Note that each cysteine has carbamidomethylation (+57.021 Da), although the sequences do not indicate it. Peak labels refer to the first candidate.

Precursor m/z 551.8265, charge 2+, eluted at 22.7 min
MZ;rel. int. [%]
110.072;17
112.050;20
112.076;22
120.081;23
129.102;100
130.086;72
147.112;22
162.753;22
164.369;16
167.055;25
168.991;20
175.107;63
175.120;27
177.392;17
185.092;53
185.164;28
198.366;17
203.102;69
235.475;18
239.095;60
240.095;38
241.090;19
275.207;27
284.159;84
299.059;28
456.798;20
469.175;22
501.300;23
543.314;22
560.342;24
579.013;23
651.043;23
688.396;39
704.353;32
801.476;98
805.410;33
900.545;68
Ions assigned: 147.112 = y1, 275.207 = y2, 560.342 = y5, 688.396 = y6, 801.476 = y7, 900.545 = y8, 501.300 = y9 2+, 203.102 = b2, 543.314 = b5, 129.102 = y1-H2O, 130.086 = y1-NH3, 185.092 = b2-H2O, 284.159 = b3-H2O, 175.107 = a2
Likeliest peptide: TTVIQDGIKK (near certain)
Elemental formula: C48H87N13O16
Mass error: -0.8 ppm
Matched intensity: 57%
Source protein: General transcription factor 3C polypeptide 1 (GTF3C1, Q12789)
Location: 677-686
Taxon: Homo sapiens
Precursor neutral mass: 1101.638 Da

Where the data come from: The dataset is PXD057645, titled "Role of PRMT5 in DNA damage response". The sample originates from Homo sapiens. The peptides come from proteins digested with trypsin. Recorded with HCD fragmentation (instrument: Orbitrap Exploris 240).